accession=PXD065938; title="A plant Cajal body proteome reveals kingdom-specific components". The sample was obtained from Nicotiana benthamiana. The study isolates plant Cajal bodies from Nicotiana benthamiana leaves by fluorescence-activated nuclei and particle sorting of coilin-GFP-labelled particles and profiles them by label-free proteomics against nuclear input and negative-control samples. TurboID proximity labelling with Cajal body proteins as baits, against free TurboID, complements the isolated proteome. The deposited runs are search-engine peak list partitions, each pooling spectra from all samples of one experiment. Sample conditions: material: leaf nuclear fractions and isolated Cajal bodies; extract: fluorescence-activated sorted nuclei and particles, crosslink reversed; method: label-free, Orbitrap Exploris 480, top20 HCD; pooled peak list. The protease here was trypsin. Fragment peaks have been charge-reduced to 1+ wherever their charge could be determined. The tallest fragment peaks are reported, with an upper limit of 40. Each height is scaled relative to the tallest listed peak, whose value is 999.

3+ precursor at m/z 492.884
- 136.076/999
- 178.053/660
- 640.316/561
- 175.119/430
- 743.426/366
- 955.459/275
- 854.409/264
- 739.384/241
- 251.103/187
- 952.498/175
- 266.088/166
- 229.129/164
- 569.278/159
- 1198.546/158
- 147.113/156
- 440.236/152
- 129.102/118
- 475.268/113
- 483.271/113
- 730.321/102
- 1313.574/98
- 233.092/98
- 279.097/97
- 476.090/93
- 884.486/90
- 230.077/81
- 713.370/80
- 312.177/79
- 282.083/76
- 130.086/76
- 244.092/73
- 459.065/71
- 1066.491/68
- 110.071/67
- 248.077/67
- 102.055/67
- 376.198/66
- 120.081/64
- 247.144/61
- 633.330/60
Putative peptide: YDNETDVAEQHR, 99%
Mods: none; Formula: C60H89N19O25; Explained intensity: 57%; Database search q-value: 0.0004; Stretches of unproven order: N3-E4
Fragment assignments:
102.055	imm E
110.071	imm H
136.076	imm Y
175.119	y1
230.077	internal DN
244.092	internal NE
251.103	a2
279.097	b2
312.177	y2
440.236	y3
569.278	y4
640.316	y5
739.384	y6
854.409	y7
955.459	y8
1066.491	y9-H2O
1198.546	y10
1313.574	y11